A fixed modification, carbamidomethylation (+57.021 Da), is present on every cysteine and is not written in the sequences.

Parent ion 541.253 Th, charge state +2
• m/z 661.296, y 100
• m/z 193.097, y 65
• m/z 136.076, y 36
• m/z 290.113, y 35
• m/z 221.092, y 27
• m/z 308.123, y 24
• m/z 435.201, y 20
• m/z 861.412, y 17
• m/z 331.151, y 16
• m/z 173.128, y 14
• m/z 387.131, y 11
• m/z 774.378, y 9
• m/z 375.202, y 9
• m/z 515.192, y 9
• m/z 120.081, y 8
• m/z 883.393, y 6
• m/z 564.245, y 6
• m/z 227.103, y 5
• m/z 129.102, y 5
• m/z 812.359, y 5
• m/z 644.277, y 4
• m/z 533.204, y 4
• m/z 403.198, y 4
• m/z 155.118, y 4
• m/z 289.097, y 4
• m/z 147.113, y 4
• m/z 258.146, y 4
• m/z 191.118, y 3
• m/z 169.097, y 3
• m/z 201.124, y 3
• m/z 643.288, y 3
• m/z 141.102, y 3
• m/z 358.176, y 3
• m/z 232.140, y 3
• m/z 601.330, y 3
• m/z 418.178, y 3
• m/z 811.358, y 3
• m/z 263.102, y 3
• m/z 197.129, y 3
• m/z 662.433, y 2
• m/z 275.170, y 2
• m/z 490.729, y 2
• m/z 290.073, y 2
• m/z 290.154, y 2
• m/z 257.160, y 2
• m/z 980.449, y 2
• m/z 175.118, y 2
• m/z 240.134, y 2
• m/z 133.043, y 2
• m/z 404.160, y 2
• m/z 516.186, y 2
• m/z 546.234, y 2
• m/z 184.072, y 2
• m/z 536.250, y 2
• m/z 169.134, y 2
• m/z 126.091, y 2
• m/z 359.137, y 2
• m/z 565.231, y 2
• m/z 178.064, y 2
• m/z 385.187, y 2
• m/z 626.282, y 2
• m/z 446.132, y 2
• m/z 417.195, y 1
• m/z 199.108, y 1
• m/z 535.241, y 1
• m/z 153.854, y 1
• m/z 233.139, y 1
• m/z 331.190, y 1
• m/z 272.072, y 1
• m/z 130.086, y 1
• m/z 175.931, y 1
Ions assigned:
m/z 147.113: y1
m/z 275.170: y2
m/z 435.201: y3
m/z 564.245: y4
m/z 661.296: y5
m/z 331.151: y5(2+)
m/z 774.378: y6
m/z 861.412: y7
m/z 221.092: b2
m/z 308.123: b3
m/z 129.102: y1-18
m/z 130.086: y1-17
m/z 257.160: y2-18
m/z 258.146: y2-17
m/z 418.178: y3-17
m/z 546.234: y4-18
m/z 643.288: y5-18
m/z 290.113: b3-18
m/z 403.198: b4-18
m/z 193.097: a2
m/z 173.128: SL-28 internal
m/z 199.108: PE-28 internal
m/z 201.124: SL internal
m/z 227.103: PE internal
m/z 289.097: CQ internal
m/z 387.131: PEC internal
m/z 515.192: PECQ internal
m/z 133.043: C(cam) immonium
m/z 136.076: Y immonium
Possible peptides:
#1 GYSLPECQK: secure
Calculated monoisotopic mass: 1080.4910 Da
Observed mass: 1080.491 Da

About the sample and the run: Digestion of the proteins employed trypsin. Run on Q Exactive HF.